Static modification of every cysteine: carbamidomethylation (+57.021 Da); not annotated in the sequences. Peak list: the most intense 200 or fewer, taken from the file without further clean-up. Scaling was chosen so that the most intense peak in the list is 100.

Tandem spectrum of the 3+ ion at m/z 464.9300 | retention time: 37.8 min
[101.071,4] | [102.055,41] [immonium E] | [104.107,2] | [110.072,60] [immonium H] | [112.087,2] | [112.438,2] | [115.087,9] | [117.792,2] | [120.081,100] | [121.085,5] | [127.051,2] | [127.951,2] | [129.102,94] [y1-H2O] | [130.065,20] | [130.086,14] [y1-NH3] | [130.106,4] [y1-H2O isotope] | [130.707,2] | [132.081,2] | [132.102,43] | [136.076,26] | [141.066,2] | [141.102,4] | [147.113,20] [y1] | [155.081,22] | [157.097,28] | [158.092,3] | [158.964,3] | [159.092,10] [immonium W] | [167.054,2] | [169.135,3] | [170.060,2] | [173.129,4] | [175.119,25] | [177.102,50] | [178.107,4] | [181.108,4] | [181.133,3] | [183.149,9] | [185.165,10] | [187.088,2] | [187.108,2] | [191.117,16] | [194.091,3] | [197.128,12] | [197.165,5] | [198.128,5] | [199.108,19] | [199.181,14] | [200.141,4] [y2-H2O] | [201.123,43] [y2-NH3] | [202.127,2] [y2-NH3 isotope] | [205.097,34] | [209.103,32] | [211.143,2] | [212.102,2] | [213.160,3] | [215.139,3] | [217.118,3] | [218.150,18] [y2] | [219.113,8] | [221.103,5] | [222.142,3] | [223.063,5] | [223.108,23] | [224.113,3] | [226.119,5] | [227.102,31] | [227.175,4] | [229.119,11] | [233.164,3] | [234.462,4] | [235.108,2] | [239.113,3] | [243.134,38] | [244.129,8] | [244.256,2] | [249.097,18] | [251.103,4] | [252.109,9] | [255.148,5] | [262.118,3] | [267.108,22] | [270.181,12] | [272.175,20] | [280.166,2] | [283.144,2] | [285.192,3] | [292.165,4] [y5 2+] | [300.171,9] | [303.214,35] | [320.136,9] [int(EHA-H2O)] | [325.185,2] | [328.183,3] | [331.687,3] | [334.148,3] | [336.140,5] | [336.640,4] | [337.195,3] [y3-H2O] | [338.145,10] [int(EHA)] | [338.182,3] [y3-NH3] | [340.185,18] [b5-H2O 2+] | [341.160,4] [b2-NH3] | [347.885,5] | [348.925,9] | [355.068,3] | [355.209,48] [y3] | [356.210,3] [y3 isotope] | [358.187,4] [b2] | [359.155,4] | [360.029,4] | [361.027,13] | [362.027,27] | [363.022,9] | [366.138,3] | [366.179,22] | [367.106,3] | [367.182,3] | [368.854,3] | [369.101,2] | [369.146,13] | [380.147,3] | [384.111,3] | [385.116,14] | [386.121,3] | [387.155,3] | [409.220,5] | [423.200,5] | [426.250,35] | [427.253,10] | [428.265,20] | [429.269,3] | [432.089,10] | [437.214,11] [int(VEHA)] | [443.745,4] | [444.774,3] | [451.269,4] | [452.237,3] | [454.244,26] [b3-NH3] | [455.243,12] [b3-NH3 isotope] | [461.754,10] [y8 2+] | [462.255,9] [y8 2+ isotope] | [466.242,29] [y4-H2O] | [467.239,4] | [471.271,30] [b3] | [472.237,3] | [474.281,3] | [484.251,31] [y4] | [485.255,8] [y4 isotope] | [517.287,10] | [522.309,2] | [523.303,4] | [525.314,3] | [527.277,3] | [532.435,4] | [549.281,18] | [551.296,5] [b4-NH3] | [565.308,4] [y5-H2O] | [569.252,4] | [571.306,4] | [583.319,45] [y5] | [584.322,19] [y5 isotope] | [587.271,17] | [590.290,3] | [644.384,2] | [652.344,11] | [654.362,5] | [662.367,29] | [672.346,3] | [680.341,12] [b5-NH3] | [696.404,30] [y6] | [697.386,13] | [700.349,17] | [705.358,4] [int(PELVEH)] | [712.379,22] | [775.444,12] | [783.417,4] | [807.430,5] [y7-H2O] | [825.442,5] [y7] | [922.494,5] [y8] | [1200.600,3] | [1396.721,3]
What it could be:
* (+43.01)-KWLPELVEHAK: probable
Mods: carbamylation on the N-terminus
Molecular formula: C65H101N17O17
Calculated mass: 1391.7561 Da
Mass error: +8.6 ppm
Matched intensity: 35%
Bonds covered: 9 of 10
Source protein: Methylmalonate-semialdehyde/malonate-semialdehyde dehydrogenase [acylating], mitochondrial (ALDH6A1, Q02252)
Position in protein: 331-341
Species: Homo sapiens
Precursor neutral mass: 1391.768 Da
Residues the ladder does not order: K1-W2
Another precursor seems to contribute: FAFNLYR, 2+, precursor 465.75. Ions: y1 175.119, b2 219.113, b3 366.179, y3 451.269, y5 712.379, y6 783.417

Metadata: Sample organism: Homo sapiens. Sample conditions: material: lung tissue; clinical group: lung squamous cell carcinoma tumor; method: label-free LC-MS/MS, Q Exactive, basic reversed-phase fractionation; fraction: bRPLC fraction 12. Digest: trypsin. The experiment used HCD for fragmentation.